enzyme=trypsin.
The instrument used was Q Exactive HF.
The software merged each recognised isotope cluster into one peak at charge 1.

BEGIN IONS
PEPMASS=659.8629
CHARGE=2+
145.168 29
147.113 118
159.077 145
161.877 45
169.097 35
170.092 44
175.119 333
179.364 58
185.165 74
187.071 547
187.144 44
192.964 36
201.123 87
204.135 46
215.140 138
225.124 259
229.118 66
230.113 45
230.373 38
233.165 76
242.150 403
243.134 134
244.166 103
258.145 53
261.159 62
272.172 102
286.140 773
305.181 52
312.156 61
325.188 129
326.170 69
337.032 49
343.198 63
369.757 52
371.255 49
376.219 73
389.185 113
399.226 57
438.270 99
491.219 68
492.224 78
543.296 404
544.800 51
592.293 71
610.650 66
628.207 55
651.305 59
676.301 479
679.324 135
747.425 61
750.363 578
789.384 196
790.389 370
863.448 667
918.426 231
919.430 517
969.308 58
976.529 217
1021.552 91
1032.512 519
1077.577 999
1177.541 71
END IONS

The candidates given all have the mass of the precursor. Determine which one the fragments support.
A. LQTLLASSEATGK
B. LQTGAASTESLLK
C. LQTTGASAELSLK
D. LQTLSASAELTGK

LQTLLASSEATGK, candidate A. b and y ion matches: 12 for A, 5 for B, 6 for C and 8 for D.

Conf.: secure, 99%
Fragment ions: 147.113 y(1), 204.135 y(2), 305.181 y(3), 376.219 y(4), 592.293 y(6), 679.324 y(7), 750.363 y(8), 863.448 y(9), 976.529 y(10), 1077.577 y(11), 242.150 b(2), 343.198 b(3), 225.124 b(2)-NH3, 325.188 b(3)-H2O, 326.170 b(3)-NH3, 438.270 b(4)-H2O, 230.113 ATG internal